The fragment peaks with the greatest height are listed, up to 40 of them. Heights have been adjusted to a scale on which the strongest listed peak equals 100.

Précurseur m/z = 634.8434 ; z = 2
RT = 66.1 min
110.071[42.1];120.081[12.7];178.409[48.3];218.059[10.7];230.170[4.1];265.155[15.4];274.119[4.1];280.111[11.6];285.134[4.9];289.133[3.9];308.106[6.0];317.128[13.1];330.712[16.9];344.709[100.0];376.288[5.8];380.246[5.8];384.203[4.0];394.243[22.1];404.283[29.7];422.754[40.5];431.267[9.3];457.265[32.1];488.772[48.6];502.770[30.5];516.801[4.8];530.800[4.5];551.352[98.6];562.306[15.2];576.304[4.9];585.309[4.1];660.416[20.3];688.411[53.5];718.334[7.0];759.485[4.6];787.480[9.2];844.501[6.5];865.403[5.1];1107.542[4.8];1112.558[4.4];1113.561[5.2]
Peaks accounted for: immonium H = 110.07; immonium F = 120.08; int. GC[Carbamidomethyl] = 218.06; y2 = 265.16; int. C[Carbamidomethyl]F-CO = 280.11; int. FH = 285.13; int. C[Carbamidomethyl]F = 308.11; int. VGC[Carbamidomethyl] = 317.13; a1 = 376.29; int. FHV = 384.20; b4^2 = 394.24; b1 = 404.28; b5^2 = 422.75; b6^2 = 502.77; b2 = 551.35; b7^2 = 576.30; a3 = 660.42; b3 = 688.41; y6 = 718.33; a4 = 759.49; b4 = 787.48; b5 = 844.50; y7 = 865.40
Best candidate: [TMTpro]-VFHVGC[Carbamidomethyl]FV
Est. probability: 0.99
Modifications: a TMTpro tag on the N-terminus and carbamidomethylation on C6
Chemical formula: C54[13C]7H90N12[15N]2O13S
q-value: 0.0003
Protein: Thyroid receptor-interacting protein 6 (TRIP6, Q15654)
Precursor neutral mass: 1267.672 Da

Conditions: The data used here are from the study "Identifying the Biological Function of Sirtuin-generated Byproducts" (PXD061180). Sample from Homo sapiens. The sample: strain: HCT116; material: cell lysate; extract: soluble fraction after 48-58 °C heat gradient; multiplexed treatments: water control, O-acetyl-ADP-ribose, ADP-ribose, nicotinamide, NAD, AMP (1 mM each). The proteins were cleaved with trypsin. Run on Orbitrap Fusion Lumos, fragmented with HCD.